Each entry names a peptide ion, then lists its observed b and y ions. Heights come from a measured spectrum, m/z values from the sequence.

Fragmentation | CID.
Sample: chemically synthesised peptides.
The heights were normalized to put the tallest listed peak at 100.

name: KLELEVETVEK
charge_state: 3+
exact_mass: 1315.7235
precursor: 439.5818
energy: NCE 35
mz: [138.581, 147.113, 186.118, 238.639, 242.186, 276.155, 303.161, 307.181, 352.695, 356.716, 371.229, 375.224, 417.216, 421.237, 471.761, 476.271, 484.313, 521.295, 538.280, 585.816, 594.822, 605.314, 613.356, 704.383, 712.424, 833.425, 841.467, 942.514, 946.509, 1041.583]
int: [1, 8, 1, 7, 4, 7, 18, 44, 70, 34, 9, 12, 15, 100, 17, 42, 35, 12, 6, 34, 16, 59, 94, 35, 18, 1, 3, 1, 1, 1]
annotation: ["y2(2+)", "y1", "b3(2+)", "y4(2+)", "b2", "y2", "y5(2+)", "b5(2+)", "y6(2+)", "b6(2+)", "b3", "y3", "y7(2+)", "b7(2+)", "b8(2+)", "y4", "b4", "b9(2+)", "y9(2+)", "b10(2+)", "y10(2+)", "y5", "b5", "y6", "b6", "y7", "b7", "b8", "y8", "b9"]

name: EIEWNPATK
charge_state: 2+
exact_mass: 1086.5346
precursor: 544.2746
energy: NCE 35
mz: [147.113, 208.629, 243.134, 248.160, 319.198, 358.690, 372.177, 416.250, 423.211, 479.753, 530.293, 558.256, 672.299, 716.373, 769.352, 840.389, 845.415, 941.436, 958.499]
int: [1, 1, 6, 11, 2, 2, 4, 67, 23, 4, 100, 3, 3, 47, 1, 2, 24, 2, 3]
annotation: ["y1", "y4(2+)", "b2", "y2", "y3", "y6(2+)", "b3", "y4", "y7(2+)", "y8(2+)", "y5", "b4", "b5", "y6", "b6", "b7", "y7", "b8", "y8"]

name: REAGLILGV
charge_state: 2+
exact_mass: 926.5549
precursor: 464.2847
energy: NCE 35
mz: [175.108, 264.150, 286.151, 288.192, 320.692, 357.188, 377.235, 401.276, 405.745, 414.210, 514.360, 527.294, 571.381, 640.378, 642.419, 753.462, 810.483]
int: [38, 1, 1, 56, 3, 1, 34, 21, 85, 1, 1, 25, 1, 98, 2, 100, 28]
annotation: ["y2", "b5(2+)", "b2", "y3", "b6(2+)", "b3", "b7(2+)", "y4", "b8(2+)", "b4", "y5", "b5", "y6", "b6", "y7", "b7", "b8"]

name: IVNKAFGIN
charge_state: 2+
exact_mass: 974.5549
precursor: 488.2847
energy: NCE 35
mz: [213.160, 228.152, 246.145, 303.166, 325.187, 327.203, 337.205, 365.716, 382.208, 422.258, 431.743, 450.235, 455.298, 521.272, 526.335, 649.367, 673.403, 730.425, 763.410, 843.509, 862.478]
int: [35, 1, 2, 5, 2, 4, 1, 2, 5, 16, 29, 7, 5, 3, 4, 8, 15, 4, 100, 31, 4]
annotation: ["b2", "b4(2+)", "y2", "y3", "y6(2+)", "b3", "b6(2+)", "b7(2+)", "y7(2+)", "b8(2+)", "y8(2+)", "y4", "b4", "y5", "b5", "y6", "b6", "b7", "y7", "b8", "y8"]

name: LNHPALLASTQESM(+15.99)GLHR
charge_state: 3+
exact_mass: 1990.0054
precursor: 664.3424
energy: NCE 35
mz: [213.135, 228.134, 267.145, 312.178, 315.163, 323.687, 358.679, 365.193, 415.748, 423.200, 425.262, 462.246, 482.283, 509.788, 533.283, 537.753, 573.817, 581.269, 616.788, 629.319, 646.367, 673.330, 681.854, 716.351, 729.872, 759.451, 765.391, 783.883, 813.917, 830.488, 840.425, 845.393, 882.446, 917.520, 939.468, 973.452, 1018.568, 1074.500, 1146.627, 1161.532, 1232.569, 1275.669, 1345.653, 1362.701]
int: [1, 1, 1, 4, 1, 1, 1, 11, 1, 1, 1, 1, 4, 1, 1, 3, 2, 3, 4, 4, 14, 3, 1, 6, 3, 2, 6, 1, 100, 2, 2, 6, 17, 1, 1, 2, 1, 1, 1, 1, 1, 1, 1, 1]
annotation: ["y3(2+)", "b2", "b5(2+)", "y2", "y5(2+)", "b6(2+)", "y6(2+)", "b3", "b8(2+)", "y7(2+)", "y3", "b4", "y4", "b10(2+)", "b5", "y9(2+)", "b11(2+)", "y10(2+)", "y11(2+)", "y5", "b6", "y12(2+)", "b13(2+)", "y6", "y13(2+)", "b7", "y14(2+)", "b15(2+)", "y15(2+)", "b8", "b16(2+)", "y7", "y16(2+)", "b9", "y17(2+)", "y8", "b10", "y9", "b11", "y10", "y11", "b12", "y12", "b13"]

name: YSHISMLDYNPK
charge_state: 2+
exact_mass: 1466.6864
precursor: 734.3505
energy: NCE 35
mz: [244.166, 251.103, 358.208, 360.163, 375.195, 388.162, 474.218, 484.231, 501.246, 521.272, 588.278, 609.303, 612.771, 636.299, 652.819, 661.298, 719.318, 749.383, 832.402, 880.423, 947.429, 967.455, 1080.539, 1110.492, 1217.598, 1224.535, 1304.630, 1321.588]
int: [6, 4, 5, 1, 2, 29, 5, 1, 25, 32, 9, 99, 2, 14, 14, 1, 10, 15, 11, 18, 23, 100, 31, 8, 2, 12, 1, 2]
annotation: ["y2", "b2", "y3", "b6(2+)", "y6(2+)", "b3", "b8(2+)", "y8(2+)", "b4", "y4", "b5", "y10(2+)", "b10(2+)", "y5", "y11(2+)", "b11(2+)", "b6", "y6", "b7", "y7", "b8", "y8", "y9", "b9", "y10", "b10", "y11", "b11"]

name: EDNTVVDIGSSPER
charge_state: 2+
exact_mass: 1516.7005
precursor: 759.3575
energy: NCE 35
mz: [245.077, 304.162, 359.120, 373.196, 401.214, 430.709, 460.167, 480.243, 488.246, 559.236, 575.278, 580.301, 632.300, 637.323, 658.304, 694.836, 745.384, 773.331, 860.411, 886.415, 943.437, 959.479, 1030.469, 1058.548, 1117.501, 1159.595, 1214.554, 1273.638, 1343.596, 1388.665]
int: [1, 1, 2, 1, 19, 1, 4, 1, 22, 20, 16, 1, 83, 2, 10, 1, 17, 4, 56, 17, 7, 100, 8, 13, 5, 3, 1, 1, 1, 1]
annotation: ["b2", "y2", "b3", "y7(2+)", "y3", "y8(2+)", "b4", "y9(2+)", "y4", "b5", "y5", "y11(2+)", "y6", "y12(2+)", "b6", "y13(2+)", "y7", "b7", "y8", "b8", "b9", "y9", "b10", "y10", "b11", "y11", "b12", "y12", "b13", "y13"]

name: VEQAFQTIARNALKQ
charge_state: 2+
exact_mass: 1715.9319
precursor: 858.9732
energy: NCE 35
mz: [275.171, 357.177, 388.255, 428.214, 457.283, 459.293, 571.836, 572.809, 573.336, 575.282, 629.831, 645.370, 665.349, 680.888, 703.341, 721.891, 729.437, 744.918, 785.939, 800.474, 804.389, 809.439, 913.558, 917.473, 988.510, 1014.605, 1142.664, 1144.611, 1258.654, 1289.732, 1329.691, 1360.770, 1442.775, 1488.828, 1570.870]
int: [10, 8, 5, 5, 1, 4, 1, 10, 10, 7, 15, 5, 60, 6, 5, 12, 21, 23, 11, 30, 4, 5, 13, 3, 2, 24, 17, 21, 11, 11, 33, 6, 100, 1, 7]
annotation: ["y2", "b3", "y3", "b4", "y8(2+)", "y4", "y10(2+)", "b10(2+)", "y5", "b5", "b11(2+)", "y11(2+)", "b12(2+)", "y12(2+)", "b6", "b13(2+)", "y6", "y13(2+)", "b14(2+)", "y7", "b7", "y14(2+)", "y8", "b8", "b9", "y9", "y10", "b10", "b11", "y11", "b12", "y12", "b13", "y13", "b14"]

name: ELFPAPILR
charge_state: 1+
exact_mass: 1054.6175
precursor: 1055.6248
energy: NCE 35
mz: [390.202, 401.287, 487.255, 498.340, 558.292, 569.377, 655.345, 666.430, 768.429, 813.498, 881.513, 926.582]
int: [1, 1, 1, 11, 1, 1, 1, 20, 4, 10, 3, 100]
annotation: ["b3", "y3", "b4", "y4", "b5", "y5", "b6", "y6", "b7", "y7", "b8", "y8"]

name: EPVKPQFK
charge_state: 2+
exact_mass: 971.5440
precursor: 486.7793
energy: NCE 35
mz: [147.113, 227.103, 260.150, 276.163, 294.181, 324.197, 326.171, 340.192, 373.732, 413.727, 422.240, 422.258, 454.266, 519.293, 647.388, 679.377, 746.456, 826.446, 843.509]
int: [3, 1, 1, 4, 6, 2, 3, 1, 28, 4, 100, 100, 8, 75, 21, 1, 8, 12, 1]
annotation: ["y1", "b2", "y4(2+)", "b5(2+)", "y2", "y5(2+)", "b3", "b6(2+)", "y6(2+)", "b7(2+)", "y3", "y7(2+)", "b4", "y4", "y5", "b6", "y6", "b7", "y7"]